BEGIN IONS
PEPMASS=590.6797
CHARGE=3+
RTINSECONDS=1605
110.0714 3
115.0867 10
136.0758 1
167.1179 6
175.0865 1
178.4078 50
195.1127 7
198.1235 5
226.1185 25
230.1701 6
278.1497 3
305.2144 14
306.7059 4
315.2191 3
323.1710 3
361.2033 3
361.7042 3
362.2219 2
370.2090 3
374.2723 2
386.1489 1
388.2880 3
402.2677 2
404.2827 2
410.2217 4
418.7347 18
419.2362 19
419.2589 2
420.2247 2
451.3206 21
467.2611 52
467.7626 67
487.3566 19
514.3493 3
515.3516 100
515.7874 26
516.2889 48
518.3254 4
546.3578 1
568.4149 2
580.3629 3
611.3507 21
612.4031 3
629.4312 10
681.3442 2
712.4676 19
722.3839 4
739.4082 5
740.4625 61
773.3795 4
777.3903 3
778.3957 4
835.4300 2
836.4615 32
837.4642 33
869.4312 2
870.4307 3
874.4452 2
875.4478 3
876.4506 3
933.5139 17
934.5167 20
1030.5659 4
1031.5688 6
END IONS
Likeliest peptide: [+304.2071]-PLPQPPPQC[+57.0215]K[+304.2071]
ID confidence: 0.99
Other contenders: nothing close
PTMs: a TMTpro tag on the N-terminus, carbamidomethylation on C9 and a TMTpro tag on K10
Matched intensity: 67%
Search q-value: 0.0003
Explained peaks: 515.3516 b2; 740.4625 b4; 467.2611 y5(2+); 837.4642 y4 13C; 836.4615 y4; 515.7874 y6(2+); 226.1185 int(PQ); 611.3507 y2; 451.3206 y1; 934.5167 y5 13C; 712.4676 a4; 487.3566 a2; 419.2362 y4(2+) 13C; 418.7347 y4(2+); 933.5139 y5; 305.2144 cleaved tag; 195.1127 int(PP); 167.1179 int(PP-CO); 739.4082 y3; 198.1235 int(PQ-CO); 722.3839 y3-NH3; 1030.5659 y6; 410.2217 y4-NH3(2+); 323.1710 int(PQP); 370.2090 y3(2+); 612.4031 b3; 374.2723 a1; 420.2247 int(PQPP); 402.2677 b1; 386.1489 int(PQC[+57.0215])

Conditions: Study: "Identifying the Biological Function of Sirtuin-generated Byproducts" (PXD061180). The sample material stems from Homo sapiens. The sample: strain: HCT116; material: cell lysate; extract: soluble fraction after 48-58 °C heat gradient; multiplexed treatments: water control, O-acetyl-ADP-ribose, ADP-ribose, nicotinamide, NAD, AMP (1 mM each). Digestion was done with trypsin. Instrument: Orbitrap Fusion Lumos (fragmentation by HCD).